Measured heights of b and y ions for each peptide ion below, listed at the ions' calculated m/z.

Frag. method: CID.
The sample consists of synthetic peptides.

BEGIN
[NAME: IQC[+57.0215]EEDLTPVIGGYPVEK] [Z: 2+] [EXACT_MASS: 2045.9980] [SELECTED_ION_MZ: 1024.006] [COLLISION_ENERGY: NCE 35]
                Peak          Product m/z    RelativeIntensity           assignment
-----------------------------------------------------------------------------------
                   1              375.224                    1                  y3+
                   2              402.181                    1                  b3+
                   3              472.277                   16                  y4+
                   4              531.223                    1                  b4+
                   5              580.322                    1                y11++
                   6              635.340                    3                  y5+
                   7              660.266                    2                  b5+
                   8              692.361                    5                  y6+
                   9              694.377                    1                y13++
                  10              749.383                   44                  y7+
                  11              775.293                    6                  b6+
                  12              823.420                    1                y15++
                  13              862.467                   16                  y8+
                  14              888.377                   13                  b7+
                  15              961.535                    3                  y9+
                  16              989.424                   28                  b8+
                  17             1058.588                  100                 y10+
                  18             1086.477                    1                  b9+
                  19             1159.636                   38                 y11+
                  20             1185.546                    7                 b10+
                  21             1272.720                    7                 y12+
                  22             1298.630                   17                 b11+
                  23             1355.651                    3                 b12+
                  24             1387.747                    6                 y13+
                  25             1412.673                    2                 b13+
                  26             1516.789                    3                 y14+
                  27             1575.736                   15                 b14+
                  28             1645.832                    2                 y15+
                  29             1672.789                    1                 b15+
                  30             1771.857                    2                 b16+
                  31             1805.863                    3                 y16+
                  32             1900.900                    2                 b17+
END

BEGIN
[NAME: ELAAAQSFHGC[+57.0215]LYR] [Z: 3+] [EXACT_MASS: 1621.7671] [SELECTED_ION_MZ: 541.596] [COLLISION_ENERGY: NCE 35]
                Peak          Product m/z    RelativeIntensity           assignment
-----------------------------------------------------------------------------------
                   1              175.119                    2                  y1+
                   2              226.137                    1                 y3++
                   3              243.134                    3                  b2+
                   4              306.152                    2                 y4++
                   5              314.171                    2                  b3+
                   6              338.182                    2                  y2+
                   7              385.208                    3                  b4+
                   8              403.192                    5                 y6++
                   9              451.266                    8                  y3+
                  10              456.245                    9                  b5+
                  11              476.727                    6                 y7++
                  12              478.235                    2                 b9++
                  13              520.243                   46                 y8++
                  14              584.272                   73                 y9++
                  15              584.304                   73                  b6+
                  16              611.297                    3                  y4+
                  17              619.790                  100                y10++
                  18              643.303                    1                b12++
                  19              655.309                   35                y11++
                  20              668.318                    4                  y5+
                  21              671.336                    1                  b7+
                  22              690.828                   30                y12++
                  23              724.835                    1                b13++
                  24              747.370                    1                y13++
                  25              805.377                    1                  y6+
                  26              818.404                    1                  b8+
                  27              952.446                    1                  y7+
                  28              955.463                    1                  b9+
                  29             1167.536                    1                  y9+
END

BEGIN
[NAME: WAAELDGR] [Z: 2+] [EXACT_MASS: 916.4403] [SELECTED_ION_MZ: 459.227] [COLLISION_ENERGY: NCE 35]
                Peak          Product m/z    RelativeIntensity           assignment
-----------------------------------------------------------------------------------
                   1              175.119                    1                  y1+
                   2              232.140                   24                  y2+
                   3              258.124                   39                  b2+
                   4              295.151                    1                 y5++
                   5              329.161                   16                  b3+
                   6              330.669                    1                 y6++
                   7              347.167                   19                  y3+
                   8              366.188                    1                 y7++
                   9              571.287                    6                  b5+
                  10              589.294                   23                  y5+
                  11              660.331                  100                  y6+
                  12              686.314                    8                  b6+
                  13              731.368                   12                  y7+
                  14              743.336                    1                  b7+
END